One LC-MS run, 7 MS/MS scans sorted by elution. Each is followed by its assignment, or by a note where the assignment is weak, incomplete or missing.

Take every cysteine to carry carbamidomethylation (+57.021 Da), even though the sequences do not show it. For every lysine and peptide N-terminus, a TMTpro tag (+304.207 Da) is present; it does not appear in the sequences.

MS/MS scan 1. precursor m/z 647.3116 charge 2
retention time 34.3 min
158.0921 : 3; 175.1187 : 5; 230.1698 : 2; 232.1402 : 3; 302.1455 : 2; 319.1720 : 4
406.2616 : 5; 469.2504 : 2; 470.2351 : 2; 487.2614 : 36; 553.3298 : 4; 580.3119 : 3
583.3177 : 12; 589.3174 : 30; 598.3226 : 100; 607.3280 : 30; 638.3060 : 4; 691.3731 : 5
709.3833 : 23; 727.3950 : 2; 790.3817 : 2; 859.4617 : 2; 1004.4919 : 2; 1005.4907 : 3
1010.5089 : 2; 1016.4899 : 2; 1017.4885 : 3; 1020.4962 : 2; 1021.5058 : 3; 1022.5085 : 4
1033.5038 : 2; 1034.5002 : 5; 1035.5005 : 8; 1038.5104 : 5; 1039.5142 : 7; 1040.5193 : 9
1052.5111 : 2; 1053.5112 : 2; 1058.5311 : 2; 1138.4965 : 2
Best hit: TST(+79.97)PFGSGR
Reliability: about even, 60%
Alternative assignments: TS(+79.97)TPFGSGR (about even, 40%)
Same sequence; the site is what is uncertain.
Explained peaks, assuming the first: 175.1187 y1, 232.1402 y2, 319.1720 y3, 406.2616 b1, 158.0921 y1-NH3, 302.1455 y3-NH3, 790.3817 y8-H3PO4, 598.3226 prec-H3PO4(2+), 638.3060 prec-H2O(2+)

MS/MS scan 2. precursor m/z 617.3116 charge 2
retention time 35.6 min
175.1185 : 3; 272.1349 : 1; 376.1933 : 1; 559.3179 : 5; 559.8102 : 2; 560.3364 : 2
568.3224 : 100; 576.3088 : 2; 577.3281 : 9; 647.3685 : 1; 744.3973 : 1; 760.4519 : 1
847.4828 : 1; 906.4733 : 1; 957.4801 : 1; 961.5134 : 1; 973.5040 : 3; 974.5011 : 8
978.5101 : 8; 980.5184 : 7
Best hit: SVS(+79.97)SLSNR
Reliability: more likely than not, 65%
Alternative assignments: S(+79.97)VSSLSNR (less likely, 30%)
Same sequence; the site is what is uncertain.
Explained peaks, assuming the first: 175.1185 y1, 376.1933 y3, 576.3088 y5, 272.1349 y2-NH3, 744.3973 y7-H3PO4, 560.3364 b3-H3PO4, 647.3685 b4-H3PO4, 760.4519 b5-H3PO4, 847.4828 b6-H3PO4, 961.5134 b7-H3PO4, 568.3224 prec-H3PO4(2+)

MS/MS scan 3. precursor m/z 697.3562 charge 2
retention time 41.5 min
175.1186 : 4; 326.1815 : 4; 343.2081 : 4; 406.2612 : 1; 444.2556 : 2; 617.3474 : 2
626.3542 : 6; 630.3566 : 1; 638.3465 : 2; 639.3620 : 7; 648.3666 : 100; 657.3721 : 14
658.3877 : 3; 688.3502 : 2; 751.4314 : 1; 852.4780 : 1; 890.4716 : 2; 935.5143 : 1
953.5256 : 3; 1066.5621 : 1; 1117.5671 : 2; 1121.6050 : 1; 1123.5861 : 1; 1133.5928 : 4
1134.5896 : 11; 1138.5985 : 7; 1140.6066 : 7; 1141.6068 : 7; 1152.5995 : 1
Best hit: TYS(+79.97)LTTPAR
Reliability: almost certain, 98%
Chemical formula: C52[13C]7H98N13[15N]2O21P
Bonds covered: 5 of 8
Order not shown by the fragments: Y2-S3, L4-T5, P7-A8
Explained peaks: 175.1186 y1, 343.2081 y3, 444.2556 y4, 658.3877 y6, 406.2612 b1, 326.1815 y3-NH3, 890.4716 y8-H3PO4, 638.3465 b3-H3PO4, 751.4314 b4-H3PO4, 852.4780 b5-H3PO4, 953.5256 b6-H3PO4, 1121.6050 b8-H3PO4, 648.3666 prec-H3PO4(2+), 688.3502 prec-H2O(2+)

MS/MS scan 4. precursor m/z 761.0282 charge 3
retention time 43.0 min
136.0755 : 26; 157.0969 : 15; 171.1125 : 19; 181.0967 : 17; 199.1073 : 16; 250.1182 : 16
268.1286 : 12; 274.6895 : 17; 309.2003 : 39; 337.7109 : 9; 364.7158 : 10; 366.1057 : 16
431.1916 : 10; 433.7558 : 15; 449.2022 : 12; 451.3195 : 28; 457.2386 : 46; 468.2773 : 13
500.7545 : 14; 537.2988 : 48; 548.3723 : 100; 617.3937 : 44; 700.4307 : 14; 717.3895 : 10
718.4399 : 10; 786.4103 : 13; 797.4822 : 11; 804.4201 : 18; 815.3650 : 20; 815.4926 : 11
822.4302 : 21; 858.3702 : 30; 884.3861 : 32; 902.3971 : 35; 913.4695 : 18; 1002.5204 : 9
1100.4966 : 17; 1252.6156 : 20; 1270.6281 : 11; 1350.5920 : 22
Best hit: YS(+79.97)PTSPTYSPTS(+79.97)PK
Reliability: almost certain, 98%
Chemical formula: C84[13C]14H153N17[15N]4O36P2
Bonds covered: 5 of 13
Order not shown by the fragments: S2-Y8, P10-S12
Explained peaks: 451.3195 y1, 548.3723 y2, 274.6895 y2(2+), 913.4695 y5, 457.2386 y5(2+), 500.7545 y6(2+), 468.2773 b1, 617.3937 y3-H3PO4, 309.2003 y3-H3PO4(2+), 718.4399 y4-H3PO4, 815.4926 y5-H3PO4, 537.2988 b2-H3PO4, 815.3650 b4-H2O, 822.4302 b5-H3PO4, 902.3971 b5-H2O, 1100.4966 b7-H2O, 1270.6281 b9-H3PO4, 1350.5920 b9-H2O, 171.1125 internal-PT-CO, 181.0967 internal-PT-H2O, 199.1073 internal-PT, 366.1057 internal-S(+79.97)PT, 449.2022 internal-SPTY, 136.0755 Y immonium

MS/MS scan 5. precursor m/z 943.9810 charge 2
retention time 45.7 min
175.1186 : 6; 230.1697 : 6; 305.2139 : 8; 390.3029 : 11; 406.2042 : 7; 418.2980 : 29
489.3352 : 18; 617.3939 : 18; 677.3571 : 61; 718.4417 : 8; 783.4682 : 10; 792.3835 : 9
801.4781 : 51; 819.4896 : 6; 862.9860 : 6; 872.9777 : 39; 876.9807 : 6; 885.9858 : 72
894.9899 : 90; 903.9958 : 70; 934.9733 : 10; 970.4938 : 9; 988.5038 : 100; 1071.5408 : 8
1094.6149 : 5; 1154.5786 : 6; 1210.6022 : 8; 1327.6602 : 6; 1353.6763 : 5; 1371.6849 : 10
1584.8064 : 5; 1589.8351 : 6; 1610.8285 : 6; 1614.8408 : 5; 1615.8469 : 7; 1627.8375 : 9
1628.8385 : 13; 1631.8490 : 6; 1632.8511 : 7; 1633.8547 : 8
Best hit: LAQTT(+79.97)PVDSALGSSR
Reliability: almost certain, 99%
Chemical formula: C70[13C]7H133N20[15N]2O30P
Bonds covered: 9 of 14
Order not shown by the fragments: P6-V7, S9-L11, G12-S14
Explained peaks: 175.1186 y1, 406.2042 y4, 677.3571 y7, 792.3835 y8, 988.5038 y10, 418.2980 b1, 489.3352 b2, 617.3939 b3, 718.4417 b4, 1210.6022 b8, 970.4938 y10-H2O, 1071.5408 y11-H3PO4, 1371.6849 y14-H3PO4, 801.4781 b5-H3PO4, 390.3029 a1, 894.9899 prec-H3PO4(2+), 934.9733 prec-H2O(2+), 305.2139 cleaved tag

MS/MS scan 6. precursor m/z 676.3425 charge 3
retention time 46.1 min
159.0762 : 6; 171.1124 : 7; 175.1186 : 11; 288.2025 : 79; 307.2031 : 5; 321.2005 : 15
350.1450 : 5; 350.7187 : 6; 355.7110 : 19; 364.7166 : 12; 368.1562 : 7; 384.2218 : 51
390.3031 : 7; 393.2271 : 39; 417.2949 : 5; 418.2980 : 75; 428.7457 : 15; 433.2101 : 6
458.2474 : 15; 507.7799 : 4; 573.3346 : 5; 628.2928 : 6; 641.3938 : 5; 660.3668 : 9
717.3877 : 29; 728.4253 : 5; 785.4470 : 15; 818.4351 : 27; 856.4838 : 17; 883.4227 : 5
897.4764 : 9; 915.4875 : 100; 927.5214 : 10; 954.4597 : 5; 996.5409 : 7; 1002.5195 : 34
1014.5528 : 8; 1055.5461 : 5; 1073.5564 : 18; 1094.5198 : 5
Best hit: LPS(+79.97)GSGAASPTGSAVDIR
Reliability: highly likely, 90%
Alternative assignments: LPSGS(+79.97)GAASPTGSAVDIR (less likely, 10%)
Same sequence; the site is what is uncertain.
Chemical formula: C76[13C]7H141N22[15N]2O32P
Bonds covered: 11 of 17
Order not shown by the fragments: P2-G6, A14-D16
Explained peaks, assuming the first: 175.1186 y1, 288.2025 y2, 573.3346 y5, 660.3668 y6, 717.3877 y7, 818.4351 y8, 915.4875 y9, 458.2474 y9(2+), 1002.5195 y10, 1073.5564 y11, 418.2980 b1, 883.4227 b6, 954.4597 b7, 897.4764 y9-H2O, 1055.5461 y11-H2O, 641.3938 b4-H3PO4, 728.4253 b5-H3PO4, 785.4470 b6-H3PO4, 856.4838 b7-H3PO4, 927.5214 b8-H3PO4, 1014.5528 b9-H3PO4, 1094.5198 b9-H2O, 390.3031 a1, 159.0762 internal-AS, 171.1124 internal-AV

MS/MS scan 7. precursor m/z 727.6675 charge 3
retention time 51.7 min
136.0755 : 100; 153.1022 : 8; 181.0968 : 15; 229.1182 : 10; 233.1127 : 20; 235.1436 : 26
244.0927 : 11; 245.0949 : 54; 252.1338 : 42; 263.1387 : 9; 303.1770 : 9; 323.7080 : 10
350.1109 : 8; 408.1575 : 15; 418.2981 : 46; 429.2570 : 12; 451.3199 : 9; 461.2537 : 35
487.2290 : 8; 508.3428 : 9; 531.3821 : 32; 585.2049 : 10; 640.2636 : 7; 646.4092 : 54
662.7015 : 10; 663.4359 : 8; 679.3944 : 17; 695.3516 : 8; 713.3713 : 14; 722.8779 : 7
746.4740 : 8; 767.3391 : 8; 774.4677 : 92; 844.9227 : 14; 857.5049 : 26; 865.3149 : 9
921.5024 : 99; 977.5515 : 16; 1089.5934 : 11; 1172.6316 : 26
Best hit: ILDQM(+15.99)PAT(+79.97)PSSPM(+15.99)YVD
Reliability: about even, 55%
Alternative assignments: ILDQM(+15.99)PATPSS(+79.97)PM(+15.99)YVD (about even, 40%); ILDQM(+15.99)PATPS(+79.97)SPM(+15.99)YVD (less likely, 5%)
Same sequence; the site is what is uncertain.
Explained peaks, assuming the first: 233.1127 y2, 640.2636 y5, 418.2981 b1, 531.3821 b2, 646.4092 b3, 774.4677 b4, 921.5024 b5, 1089.5934 b7, 857.5049 b5-CH4SO, 1172.6316 b8-H3PO4, 746.4740 a4, 229.1182 internal-LD, 235.1436 internal-YV-CO, 244.0927 internal-DQ, 245.0949 internal-M(+15.99)P, 263.1387 internal-YV, 350.1109 internal-PAT(+79.97), 408.1575 internal-PM(+15.99)Y, 136.0755 Y immonium

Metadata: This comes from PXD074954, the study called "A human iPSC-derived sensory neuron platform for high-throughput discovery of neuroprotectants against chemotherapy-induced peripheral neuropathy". The sample was prepared from Homo sapiens. The enzyme used for digestion was trypsin. Setup: Orbitrap Ascend, HCD.